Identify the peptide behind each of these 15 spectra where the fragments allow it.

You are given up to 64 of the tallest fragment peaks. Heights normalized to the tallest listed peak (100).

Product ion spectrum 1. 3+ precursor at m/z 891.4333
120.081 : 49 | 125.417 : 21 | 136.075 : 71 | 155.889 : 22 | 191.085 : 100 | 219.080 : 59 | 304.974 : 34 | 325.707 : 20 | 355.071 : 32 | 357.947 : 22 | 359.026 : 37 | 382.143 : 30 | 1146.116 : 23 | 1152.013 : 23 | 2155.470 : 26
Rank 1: M(+15.99)AYSFLNDDIDVIERELEQTVR
Confidence: 60%
Fragment annotation: 191.085 a2, 136.075 Y immonium, 219.080 b2, 120.081 F immonium, 382.143 b3

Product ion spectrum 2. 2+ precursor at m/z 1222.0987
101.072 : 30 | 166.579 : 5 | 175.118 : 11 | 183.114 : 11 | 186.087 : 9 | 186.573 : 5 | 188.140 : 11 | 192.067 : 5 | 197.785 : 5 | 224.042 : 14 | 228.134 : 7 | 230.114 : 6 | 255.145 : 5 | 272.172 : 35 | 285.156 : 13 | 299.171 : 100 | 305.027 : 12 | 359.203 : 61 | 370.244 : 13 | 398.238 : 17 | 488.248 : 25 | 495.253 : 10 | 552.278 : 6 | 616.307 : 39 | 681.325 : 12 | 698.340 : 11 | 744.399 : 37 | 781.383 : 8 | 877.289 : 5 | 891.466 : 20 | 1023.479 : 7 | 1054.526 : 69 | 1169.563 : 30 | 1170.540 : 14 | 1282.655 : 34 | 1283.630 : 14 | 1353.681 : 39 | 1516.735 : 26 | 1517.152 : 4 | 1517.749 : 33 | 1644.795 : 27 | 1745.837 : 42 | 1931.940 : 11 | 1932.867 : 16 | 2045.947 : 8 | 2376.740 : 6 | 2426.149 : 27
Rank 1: LGQVNGETQYALDYFKQESPR
Confidence: 99%
Theoretical neutral mass: 2442.1816 Da; Precursor error: +0.5 ppm; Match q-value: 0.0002; Protein: Manganese-dependent inorganic pyrophosphatase (ppaC, P37487); Location: 39-59; Taxon: Bacillus subtilis
Fragment annotation: 299.171 b3, 1054.526 y8, 359.203 y3, 1745.837 y14, 616.307 y5, 1353.681 y11, 744.399 y6, 272.172 y2, 1282.655 y10, 1517.749 y12 isotope, 101.072 Q immonium, 1169.563 y9, 1644.795 y13, 1516.735 y12, 488.248 y4, 891.466 y7, 398.238 b4, 370.244 a4, 285.156 internal GQV, 681.325 b7-NH3, 1931.940 y16, 698.340 b7, 175.118 y1, 495.253 b5-NH3, 186.087 internal GQ, 781.383 b8-H2O, 2045.947 y17, 228.134 internal QV, 1023.479 y17++, 552.278 b6-NH3, 230.114 internal TQ, 255.145 y2-NH3

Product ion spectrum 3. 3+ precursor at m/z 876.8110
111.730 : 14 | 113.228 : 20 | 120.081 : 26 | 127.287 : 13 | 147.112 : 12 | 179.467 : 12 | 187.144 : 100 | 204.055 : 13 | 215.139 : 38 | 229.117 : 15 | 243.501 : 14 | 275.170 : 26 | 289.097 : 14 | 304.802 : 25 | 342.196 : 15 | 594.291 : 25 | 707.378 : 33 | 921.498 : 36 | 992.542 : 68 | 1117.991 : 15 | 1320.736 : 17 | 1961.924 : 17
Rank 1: TIIENAAKEPEIIDVATLLTSMGAK
Confidence: 90%
Theoretical neutral mass: 2627.4092 Da; Precursor error: +0.8 ppm; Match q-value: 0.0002; Protein: UDP-N-acetylglucosamine 1-carboxyvinyltransferase 2 (murAB, P19670); Location: 180-204; Taxon: Bacillus subtilis
Fragment annotation: 187.144 a2, 992.542 y10, 215.139 b2, 921.498 y9, 707.378 y7, 275.170 y3, 594.291 y6, 229.117 internal ID, 147.112 y1

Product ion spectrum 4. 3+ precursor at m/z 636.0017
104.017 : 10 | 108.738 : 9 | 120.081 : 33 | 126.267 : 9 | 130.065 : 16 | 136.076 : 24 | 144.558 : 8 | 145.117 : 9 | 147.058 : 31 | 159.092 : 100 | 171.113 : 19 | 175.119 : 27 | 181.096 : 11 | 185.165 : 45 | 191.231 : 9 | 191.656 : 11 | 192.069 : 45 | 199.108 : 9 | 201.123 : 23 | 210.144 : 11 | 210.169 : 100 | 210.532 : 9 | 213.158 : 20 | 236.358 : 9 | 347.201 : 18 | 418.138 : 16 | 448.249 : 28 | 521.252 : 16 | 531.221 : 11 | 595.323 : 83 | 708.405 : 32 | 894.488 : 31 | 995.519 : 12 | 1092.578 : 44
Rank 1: VIC[+71.0371]DQIAPTWIFTTAR
Confidence: 90%
Protein: Riboflavin biosynthesis protein RibD (ribD, P17618); Location: 231-246; Taxon: Bacillus subtilis
Fragment annotation: 159.092 W immonium, 595.323 y5, 185.165 a2, 1092.578 y9, 120.081 F immonium, 708.405 y6, 894.488 y7, 448.249 y4, 175.119 y1, 213.158 b2, 171.113 internal PT-CO, 347.201 y3, 418.138 internal C[+71.0371]DQ, 995.519 y8, 181.096 internal PT-H2O, 531.221 internal IC[+71.0371]DQ, 199.108 internal PT

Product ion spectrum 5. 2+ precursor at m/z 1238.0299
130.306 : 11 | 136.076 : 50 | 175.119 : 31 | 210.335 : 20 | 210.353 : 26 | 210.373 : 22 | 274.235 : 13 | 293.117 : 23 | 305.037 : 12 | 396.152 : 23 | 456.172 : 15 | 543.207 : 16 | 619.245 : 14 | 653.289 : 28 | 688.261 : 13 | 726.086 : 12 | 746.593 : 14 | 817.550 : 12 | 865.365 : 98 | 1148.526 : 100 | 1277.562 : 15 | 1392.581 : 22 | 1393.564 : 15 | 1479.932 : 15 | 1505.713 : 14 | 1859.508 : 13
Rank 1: YSYEYYTLDEPSVPDAEYDR
Confidence: 90%
Theoretical neutral mass: 2474.0438 Da; Precursor error: +0.6 ppm; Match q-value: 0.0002; Protein: DNA ligase (ligA, O31498); Location: 20-39; Taxon: Bacillus subtilis
Fragment annotation: 1148.526 y10, 865.365 y7, 136.076 Y immonium, 175.119 y1, 653.289 y5, 396.152 b3-H2O, 1392.581 y12, 543.207 b4, 1277.562 y11, 456.172 internal YEY, 688.261 b5-H2O

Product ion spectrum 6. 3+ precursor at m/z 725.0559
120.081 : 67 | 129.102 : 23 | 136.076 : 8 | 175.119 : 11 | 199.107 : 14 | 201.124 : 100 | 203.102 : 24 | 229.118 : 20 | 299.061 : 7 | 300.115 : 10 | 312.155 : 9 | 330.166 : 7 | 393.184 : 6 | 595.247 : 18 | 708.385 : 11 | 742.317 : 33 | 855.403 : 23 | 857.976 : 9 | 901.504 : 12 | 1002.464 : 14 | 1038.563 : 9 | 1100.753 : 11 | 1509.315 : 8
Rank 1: DITESVLYTLHAVKDEIAR
Confidence: 90%
Theoretical neutral mass: 2172.1426 Da; Precursor error: +1.5 ppm; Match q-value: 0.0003; Protein: Uncharacterized protein YppE (yppE, P50833); Location: 101-119; Taxon: Bacillus subtilis
Fragment annotation: 201.124 a2, 229.118 b2, 901.504 y8, 708.385 y12++, 175.119 y1, 857.976 y15++, 1038.563 y9, 312.155 b3-H2O, 136.076 Y immonium, 330.166 b3

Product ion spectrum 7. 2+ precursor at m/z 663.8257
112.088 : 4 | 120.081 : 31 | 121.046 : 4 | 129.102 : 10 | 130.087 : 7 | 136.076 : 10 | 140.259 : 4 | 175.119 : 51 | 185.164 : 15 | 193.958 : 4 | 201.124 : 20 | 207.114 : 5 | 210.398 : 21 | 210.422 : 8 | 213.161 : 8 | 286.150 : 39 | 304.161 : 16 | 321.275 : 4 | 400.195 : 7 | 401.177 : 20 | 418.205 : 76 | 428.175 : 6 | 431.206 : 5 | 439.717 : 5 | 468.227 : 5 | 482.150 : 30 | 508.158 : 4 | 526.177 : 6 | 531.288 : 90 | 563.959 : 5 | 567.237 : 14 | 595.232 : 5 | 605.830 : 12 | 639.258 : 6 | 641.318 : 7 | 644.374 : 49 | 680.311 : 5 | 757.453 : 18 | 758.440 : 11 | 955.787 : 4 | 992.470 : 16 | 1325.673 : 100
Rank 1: GNVFLTENYNR
Confidence: 85%
Theoretical neutral mass: 1325.6364 Da; Precursor error: +0.3 ppm; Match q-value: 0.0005; Protein: Kazal-like domain-containing protein (P5633_00040, A0AAX3RH96); Location: 40-50; Taxon: Bacillus subtilis
Fragment annotation: 531.288 b5, 418.205 b4, 175.119 y1, 120.081 F immonium, 401.177 b4-NH3, 136.076 Y immonium, 400.195 b4-H2O, 112.088 R-NH3 immonium

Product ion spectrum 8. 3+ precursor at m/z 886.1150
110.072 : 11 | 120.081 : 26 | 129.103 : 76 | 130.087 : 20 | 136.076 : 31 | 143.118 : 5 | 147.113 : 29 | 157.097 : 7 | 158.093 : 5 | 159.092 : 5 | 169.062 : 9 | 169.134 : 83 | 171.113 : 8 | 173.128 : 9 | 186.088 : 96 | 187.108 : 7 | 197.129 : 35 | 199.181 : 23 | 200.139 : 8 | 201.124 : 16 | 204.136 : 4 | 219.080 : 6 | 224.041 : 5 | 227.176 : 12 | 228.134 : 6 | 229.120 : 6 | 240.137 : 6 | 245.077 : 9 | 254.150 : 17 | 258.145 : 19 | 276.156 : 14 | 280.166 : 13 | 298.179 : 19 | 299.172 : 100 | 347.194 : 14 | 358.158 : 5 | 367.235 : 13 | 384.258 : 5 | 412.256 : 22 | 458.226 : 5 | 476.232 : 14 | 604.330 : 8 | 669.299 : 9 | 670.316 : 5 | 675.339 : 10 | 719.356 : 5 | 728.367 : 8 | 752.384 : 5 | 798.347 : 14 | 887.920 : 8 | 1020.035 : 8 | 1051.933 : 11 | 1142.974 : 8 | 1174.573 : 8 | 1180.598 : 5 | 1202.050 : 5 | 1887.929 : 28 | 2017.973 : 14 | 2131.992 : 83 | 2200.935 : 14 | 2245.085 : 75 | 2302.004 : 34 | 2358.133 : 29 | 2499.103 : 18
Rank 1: ANLLIDELNDEDAAERLTAIEAEK
Confidence: 90%
Theoretical neutral mass: 2655.3239 Da; Precursor error: -0.3 ppm; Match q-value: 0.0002; Protein: ATP-dependent Clp protease ATP-binding subunit ClpE (clpE, O31673); Location: 312-335; Taxon: Bacillus subtilis
Fragment annotation: 299.172 b3, 186.088 b2, 2131.992 y19, 129.103 y1-H2O, 2245.085 y20, 147.113 y1, 1887.929 y17, 199.181 internal LL-CO, 412.256 b4, 130.087 y1-NH3, 258.145 y2-H2O, 201.124 internal ID-CO, 276.156 y2, 347.194 y3, 476.232 y4, 227.176 internal LL, 245.077 internal DE, 169.062 b2-NH3, 200.139 internal NL-CO, 887.920 y16++, 228.134 internal NL, 229.120 internal ID, 458.226 y4-H2O, 752.384 b7-NH3, 158.093 a2, 384.258 a4

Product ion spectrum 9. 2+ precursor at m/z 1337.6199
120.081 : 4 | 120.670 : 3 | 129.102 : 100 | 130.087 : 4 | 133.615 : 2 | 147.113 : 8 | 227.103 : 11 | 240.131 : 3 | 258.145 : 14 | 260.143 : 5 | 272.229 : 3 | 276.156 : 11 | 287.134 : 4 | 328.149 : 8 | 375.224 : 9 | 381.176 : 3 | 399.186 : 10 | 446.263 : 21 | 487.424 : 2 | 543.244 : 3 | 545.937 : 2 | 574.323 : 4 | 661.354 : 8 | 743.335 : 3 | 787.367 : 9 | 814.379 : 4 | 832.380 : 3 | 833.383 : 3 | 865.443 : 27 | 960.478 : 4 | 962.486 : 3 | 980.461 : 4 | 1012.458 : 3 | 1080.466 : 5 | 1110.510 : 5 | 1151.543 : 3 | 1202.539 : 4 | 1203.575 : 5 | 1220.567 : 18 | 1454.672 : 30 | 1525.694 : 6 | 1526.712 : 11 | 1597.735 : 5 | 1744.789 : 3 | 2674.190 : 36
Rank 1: EMKPETAGSFAAPFTEDGFSQAVEK
Confidence: 90%
Theoretical neutral mass: 2673.2268 Da; Precursor error: -0.6 ppm; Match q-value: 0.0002; Protein: Aminodeoxychorismate synthase component 1 (pabB, P28820); Location: 184-208; Taxon: Bacillus subtilis
Fragment annotation: 129.102 y1-H2O, 1454.672 y13, 865.443 y8, 446.263 y4, 1220.567 b12, 258.145 y2-H2O, 276.156 y2, 227.103 internal PE, 399.186 internal PETA, 375.224 y3, 787.367 b7, 661.354 y6, 328.149 internal PET, 147.113 y1, 260.143 internal MK, 980.461 y9, 120.081 F immonium, 130.087 y1-NH3, 1202.539 b12-H2O, 287.134 internal SQA, 574.323 y5, 543.244 internal PETAGS

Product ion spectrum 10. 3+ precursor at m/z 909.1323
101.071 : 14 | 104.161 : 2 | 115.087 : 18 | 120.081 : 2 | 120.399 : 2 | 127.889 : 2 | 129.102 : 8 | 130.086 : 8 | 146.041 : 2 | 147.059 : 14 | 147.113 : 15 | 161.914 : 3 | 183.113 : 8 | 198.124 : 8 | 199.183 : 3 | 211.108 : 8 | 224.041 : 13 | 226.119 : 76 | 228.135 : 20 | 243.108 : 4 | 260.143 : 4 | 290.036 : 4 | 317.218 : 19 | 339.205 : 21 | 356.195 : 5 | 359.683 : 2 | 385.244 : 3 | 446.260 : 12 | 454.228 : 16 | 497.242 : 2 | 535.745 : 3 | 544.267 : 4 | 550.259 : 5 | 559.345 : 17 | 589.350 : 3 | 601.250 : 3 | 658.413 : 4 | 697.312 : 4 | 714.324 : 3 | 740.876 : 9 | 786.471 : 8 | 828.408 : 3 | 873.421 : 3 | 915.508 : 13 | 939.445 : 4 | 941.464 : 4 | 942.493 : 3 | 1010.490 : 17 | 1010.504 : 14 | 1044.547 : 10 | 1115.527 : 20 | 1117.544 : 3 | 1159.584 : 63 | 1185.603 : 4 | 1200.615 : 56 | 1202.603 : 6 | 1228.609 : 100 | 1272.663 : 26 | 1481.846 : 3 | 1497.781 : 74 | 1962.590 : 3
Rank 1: LNQSNDRLC[+71.0371]IPQIDEEQVLEGLK
Confidence: 90%
Protein: Branched-chain-amino-acid aminotransferase 2 (ilvK, P39576); Location: 96-118; Taxon: Bacillus subtilis
Fragment annotation: 1228.609 b10, 226.119 internal PQ, 1497.781 y13, 1159.584 y10, 1200.615 a10, 1272.663 y11, 339.205 internal IPQ, 1115.527 b9, 228.135 b2, 317.218 y3, 559.345 y5, 454.228 internal PQID, 147.113 y1, 101.071 Q immonium, 915.508 y8, 446.260 y4, 1044.547 y9, 740.876 y13-NH3++, 130.086 y1-NH3, 129.102 y1-H2O, 198.124 internal PQ-CO, 211.108 b2-NH3, 786.471 y7, 356.195 b3, 243.108 internal NQ, 658.413 y6, 1185.603 y20++

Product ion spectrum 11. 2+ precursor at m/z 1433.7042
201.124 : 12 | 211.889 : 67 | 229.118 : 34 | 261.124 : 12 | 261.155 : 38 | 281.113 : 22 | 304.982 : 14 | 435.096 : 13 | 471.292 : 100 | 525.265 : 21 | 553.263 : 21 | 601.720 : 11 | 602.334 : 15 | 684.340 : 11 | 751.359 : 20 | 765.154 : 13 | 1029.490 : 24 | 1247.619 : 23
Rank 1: VELNNPTPYFTELTAFYTYMPINK
Confidence: 90%
Theoretical neutral mass: 2865.3935 Da; Precursor error: +0.1 ppm; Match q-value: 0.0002; Protein: Oligopeptide ABC transporter substrate-binding protein OppA (oppA, A0A6M4JM05); Location: 172-195; Taxon: Bacillus subtilis
Fragment annotation: 471.292 y4, 261.155 y2, 229.118 b2, 1029.490 y8, 1247.619 y10, 553.263 b5-NH3, 751.359 b7-NH3, 602.334 y5, 201.124 a2, 261.124 internal PY

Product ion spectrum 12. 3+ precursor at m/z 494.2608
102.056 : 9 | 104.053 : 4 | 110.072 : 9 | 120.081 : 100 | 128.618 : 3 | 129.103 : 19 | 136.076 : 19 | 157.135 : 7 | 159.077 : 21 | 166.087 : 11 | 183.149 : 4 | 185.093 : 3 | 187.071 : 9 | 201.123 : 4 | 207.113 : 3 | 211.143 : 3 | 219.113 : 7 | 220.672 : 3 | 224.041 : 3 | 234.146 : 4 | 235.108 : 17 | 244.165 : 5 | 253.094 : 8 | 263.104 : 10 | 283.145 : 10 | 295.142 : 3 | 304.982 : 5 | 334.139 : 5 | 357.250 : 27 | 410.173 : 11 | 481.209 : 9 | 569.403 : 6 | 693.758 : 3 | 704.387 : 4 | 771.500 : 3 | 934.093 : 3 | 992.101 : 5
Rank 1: DAFYANTEVIPLK
Confidence: 90%
Theoretical neutral mass: 1479.7609 Da; Precursor error: -0.3 ppm; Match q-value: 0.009; Protein: Arginine decarboxylase (speA, P21885); Location: 412-424; Taxon: Bacillus subtilis
Fragment annotation: 120.081 F immonium, 357.250 y3, 159.077 a2, 129.103 y1-H2O, 136.076 Y immonium, 235.108 internal YA, 102.056 E immonium, 187.071 b2, 219.113 internal AF, 569.403 y5, 334.139 b3, 183.149 internal IP-CO, 207.113 internal YA-CO, 211.143 internal IP

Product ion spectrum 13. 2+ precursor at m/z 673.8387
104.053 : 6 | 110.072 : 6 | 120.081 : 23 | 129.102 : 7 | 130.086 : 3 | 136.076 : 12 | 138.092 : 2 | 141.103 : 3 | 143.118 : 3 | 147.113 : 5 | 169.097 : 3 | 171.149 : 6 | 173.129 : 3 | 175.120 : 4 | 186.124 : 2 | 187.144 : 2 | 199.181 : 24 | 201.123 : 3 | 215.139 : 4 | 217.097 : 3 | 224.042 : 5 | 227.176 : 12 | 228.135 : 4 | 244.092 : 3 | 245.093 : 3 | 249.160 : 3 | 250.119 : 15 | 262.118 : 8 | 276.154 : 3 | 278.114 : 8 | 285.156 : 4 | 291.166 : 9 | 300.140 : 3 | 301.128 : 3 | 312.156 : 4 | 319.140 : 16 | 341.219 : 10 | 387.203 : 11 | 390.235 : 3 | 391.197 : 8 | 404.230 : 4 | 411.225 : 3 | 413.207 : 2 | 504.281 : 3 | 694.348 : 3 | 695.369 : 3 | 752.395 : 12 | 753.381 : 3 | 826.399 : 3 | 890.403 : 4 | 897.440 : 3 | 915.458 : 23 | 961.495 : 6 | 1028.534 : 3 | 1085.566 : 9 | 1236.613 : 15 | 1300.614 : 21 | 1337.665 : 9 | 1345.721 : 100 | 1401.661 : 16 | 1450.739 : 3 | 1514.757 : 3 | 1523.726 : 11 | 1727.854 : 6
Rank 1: FNGLYGTGFVSGK
Confidence: 99%
Theoretical neutral mass: 1345.6667 Da; Precursor error: -2.8 ppm; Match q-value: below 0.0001; Protein: Peptidyl-tRNA hydrolase (pth, P37470); Location: 42-54; Taxon: Bacillus subtilis
Fragment annotation: 915.458 y9, 120.081 F immonium, 319.140 b3, 752.395 y8, 136.076 Y immonium, 1085.566 y11, 291.166 y3, 262.118 b2, 391.197 internal GLYG, 129.102 y1-H2O, 147.113 y1, 285.156 internal NGL, 301.128 b3-H2O, 245.093 b2-NH3, 695.369 y7, 130.086 y1-NH3, 1028.534 y10, 390.235 y4, 897.440 y9-H2O, 186.124 y2-H2O

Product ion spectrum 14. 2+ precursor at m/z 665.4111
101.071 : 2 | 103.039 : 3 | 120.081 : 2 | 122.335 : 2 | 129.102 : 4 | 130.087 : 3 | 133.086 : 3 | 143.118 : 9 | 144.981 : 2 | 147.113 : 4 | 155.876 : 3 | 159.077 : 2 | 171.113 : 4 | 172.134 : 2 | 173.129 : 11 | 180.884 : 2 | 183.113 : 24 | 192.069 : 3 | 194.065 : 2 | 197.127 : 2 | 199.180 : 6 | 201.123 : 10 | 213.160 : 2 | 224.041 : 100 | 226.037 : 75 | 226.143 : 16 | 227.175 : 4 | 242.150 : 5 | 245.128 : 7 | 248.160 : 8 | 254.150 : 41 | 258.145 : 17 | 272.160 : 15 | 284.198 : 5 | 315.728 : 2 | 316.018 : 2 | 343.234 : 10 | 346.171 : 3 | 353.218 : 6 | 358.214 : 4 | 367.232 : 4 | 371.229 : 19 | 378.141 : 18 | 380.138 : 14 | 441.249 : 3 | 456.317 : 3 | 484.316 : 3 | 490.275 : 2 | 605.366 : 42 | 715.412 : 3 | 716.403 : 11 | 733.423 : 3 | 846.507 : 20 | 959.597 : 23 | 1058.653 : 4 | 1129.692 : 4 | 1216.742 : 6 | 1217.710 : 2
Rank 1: ISAVLLQPFLTK
Confidence: 99%
Theoretical neutral mass: 1328.8068 Da; Precursor error: +0.7 ppm; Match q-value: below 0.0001; Protein: Methionine--tRNA ligase (metG, P37465); Location: 469-480; Taxon: Bacillus subtilis
Fragment annotation: 605.366 y5, 254.150 b3-H2O, 183.113 b2-H2O, 959.597 y8, 846.507 y7, 371.229 b4, 258.145 internal SAV, 272.160 b3, 716.403 y6-NH3, 173.129 a2, 201.123 b2, 343.234 y3-H2O, 143.118 internal AV-CO, 248.160 y2, 245.128 internal PF, 199.180 internal LL-CO, 353.218 b4-H2O, 284.198 internal AVL, 242.150 internal LQ, 358.214 y6-H2O++, 147.113 y1, 1129.692 y10, 227.175 internal LL, 129.102 y1-H2O, 1058.653 y9, 171.113 internal AV, 484.316 b5, 715.412 y6-H2O, 733.423 y6, 456.317 a5, 130.087 y1-NH3, 101.071 Q immonium, 120.081 F immonium, 159.077 internal SA, 213.160 internal VL

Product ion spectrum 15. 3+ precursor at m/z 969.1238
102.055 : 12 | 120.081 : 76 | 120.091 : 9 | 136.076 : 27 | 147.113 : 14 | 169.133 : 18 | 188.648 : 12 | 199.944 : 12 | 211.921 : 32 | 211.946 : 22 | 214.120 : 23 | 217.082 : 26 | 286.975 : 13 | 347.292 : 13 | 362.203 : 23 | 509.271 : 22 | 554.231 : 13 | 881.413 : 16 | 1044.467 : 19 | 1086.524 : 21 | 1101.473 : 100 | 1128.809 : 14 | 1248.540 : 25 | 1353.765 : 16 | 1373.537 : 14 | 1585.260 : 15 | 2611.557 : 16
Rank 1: VNC[+71.0371]AALSENLLESELFGYEDGAFSGAK
Confidence: 90%
Protein: Putative sigma L-dependent transcriptional regulator YqiR (yqiR, P54529); Location: 423-449; Taxon: Bacillus subtilis
Fragment annotation: 1101.473 y11, 120.081 F immonium, 136.076 Y immonium, 217.082 internal SE, 1248.540 y12, 362.203 y4, 214.120 b2, 509.271 y5, 1086.524 b10, 1044.467 y10, 881.413 y9, 147.113 y1, 102.055 E immonium

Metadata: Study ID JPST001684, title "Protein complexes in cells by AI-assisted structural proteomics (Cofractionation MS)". Sample organism: Bacillus subtilis subsp. subtilis str. 168. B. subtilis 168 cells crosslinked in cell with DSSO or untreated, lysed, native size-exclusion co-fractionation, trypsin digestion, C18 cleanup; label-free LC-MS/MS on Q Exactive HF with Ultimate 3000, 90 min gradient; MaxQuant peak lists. The digesting enzyme was trypsin.